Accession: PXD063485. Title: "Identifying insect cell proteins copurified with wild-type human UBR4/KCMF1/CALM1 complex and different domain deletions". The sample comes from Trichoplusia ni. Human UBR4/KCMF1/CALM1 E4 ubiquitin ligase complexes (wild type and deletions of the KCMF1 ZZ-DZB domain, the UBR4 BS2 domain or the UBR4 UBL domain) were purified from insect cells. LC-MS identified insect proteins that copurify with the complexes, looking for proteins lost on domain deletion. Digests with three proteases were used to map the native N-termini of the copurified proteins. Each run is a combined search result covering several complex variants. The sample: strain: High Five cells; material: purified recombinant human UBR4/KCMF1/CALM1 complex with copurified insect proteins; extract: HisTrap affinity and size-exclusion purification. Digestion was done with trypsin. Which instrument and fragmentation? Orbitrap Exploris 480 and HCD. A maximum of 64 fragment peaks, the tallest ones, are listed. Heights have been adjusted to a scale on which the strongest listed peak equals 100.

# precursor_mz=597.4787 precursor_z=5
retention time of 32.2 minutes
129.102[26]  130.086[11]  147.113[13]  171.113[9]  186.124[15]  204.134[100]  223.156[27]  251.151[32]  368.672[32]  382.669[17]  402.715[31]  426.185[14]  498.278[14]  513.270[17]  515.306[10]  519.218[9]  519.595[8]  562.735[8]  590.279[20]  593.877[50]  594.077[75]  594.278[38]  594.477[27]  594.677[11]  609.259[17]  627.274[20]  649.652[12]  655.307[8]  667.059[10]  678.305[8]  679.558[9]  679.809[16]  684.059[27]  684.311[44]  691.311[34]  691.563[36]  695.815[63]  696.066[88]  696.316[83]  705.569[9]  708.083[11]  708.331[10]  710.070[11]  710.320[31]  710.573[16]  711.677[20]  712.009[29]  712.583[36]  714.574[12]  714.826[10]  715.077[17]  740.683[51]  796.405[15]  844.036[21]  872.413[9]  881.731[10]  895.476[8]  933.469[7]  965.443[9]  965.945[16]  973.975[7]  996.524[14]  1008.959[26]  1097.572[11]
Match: HLN[+0.9840]SSSHSGESPVREGGETTETRVEDGK
ID confidence: very likely
Calculated mass: 2982.3551 Da; Protein: Sin3 histone deacetylase corepressor complex component SDS3 isoform X1 (LOC113508796, A0A7E5X3A2); Position in protein: 260-287; Taxon: Trichoplusia ni; Neutral mass: 2982.357 Da
Peak labels: 129.102 is y1-H2O, 130.086 is y1-NH3, 147.113 is y1, 186.124 is y2-H2O, 204.134 is y2, 223.156 is a2, 251.151 is b2, 382.669 is b7^2, 402.715 is y7^2, 426.185 is b8^2, 519.218 is b10^2, 562.735 is b11^2, 593.877 is prec-H2O^5, 594.077 is prec-NH3^5, 594.278 is prec-NH3^5 13C, 594.477 is prec-NH3^5 13C2, 594.677 is prec-NH3^5 13C3, 609.259 is b6-H2O, 627.274 is b6, 649.652 is y18^3, 684.311 is b20^3, 711.677 is y20^3, 712.009 is y20^3 13C, 740.683 is y21^3, 933.469 is y8, 973.975 is y18^2